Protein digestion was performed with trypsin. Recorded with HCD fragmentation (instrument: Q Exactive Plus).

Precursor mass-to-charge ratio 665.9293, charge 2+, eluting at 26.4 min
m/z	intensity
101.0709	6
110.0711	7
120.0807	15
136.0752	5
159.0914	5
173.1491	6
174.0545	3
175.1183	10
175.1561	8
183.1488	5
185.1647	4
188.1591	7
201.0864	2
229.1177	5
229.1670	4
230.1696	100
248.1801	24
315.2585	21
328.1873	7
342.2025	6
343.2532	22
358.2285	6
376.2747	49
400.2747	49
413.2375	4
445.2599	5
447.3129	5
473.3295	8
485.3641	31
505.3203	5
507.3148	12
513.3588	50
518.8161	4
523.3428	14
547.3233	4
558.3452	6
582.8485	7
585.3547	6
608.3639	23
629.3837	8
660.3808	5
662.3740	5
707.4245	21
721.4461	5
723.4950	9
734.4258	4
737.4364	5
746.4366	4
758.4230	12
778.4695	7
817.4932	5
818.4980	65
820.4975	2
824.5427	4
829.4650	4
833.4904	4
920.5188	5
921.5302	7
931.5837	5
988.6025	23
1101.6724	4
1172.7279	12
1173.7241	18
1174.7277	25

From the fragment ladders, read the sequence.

Neutral mass 1329.844 Da (precursor m/z 665.9293, 2+).

From the C-terminus, the y series, with water plus one proton (19.018) as its origin:
y1 376.2747: +357.2569 = K(+229.16)
y2 507.3148: +131.0401 = M
y3 608.3639: +101.0491 = T
y4 721.4461: +113.0822 = L/I
y5 818.4980: +97.0519 = P
y6 931.5837: +113.0857 = L/I
y7 988.6025: +57.0188 = G
Difference between MH+ and the last y ion: 342.25 = L/I with the terminal +229.16

The b series goes from the N-terminus, and its starting value is a proton (1.007):
b1 343.2532: +342.2459 = L/I with the terminal +229.16
b2 400.2747: +57.0215 = G
b3 513.3588: +113.0841 = L/I
b5 723.4950: +210.1362 = possibly L/I + P (order not shown)
b6 824.5427: +101.0477 = T
Step from the last b ion to MH+ less water: 488.30 = possibly K(+229.16) + M (order not shown)

The matched sequence, (tmt)-IGLPITMK(tmt), has a theoretical mass of 1329.846 Da. Note that the steps do not separate L from I.

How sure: 99%
Assigned peaks: cleaved tag (230.1696), a1 (315.2585), b1 (343.2532), y1 (376.2747), b2 (400.2747), a3 (485.3641), y2 (507.3148), b3 (513.3588), y3 (608.3639), y4 (721.4461), b5 (723.4950), y5 (818.4980), b6 (824.5427), y6 (931.5837), y7 (988.6025)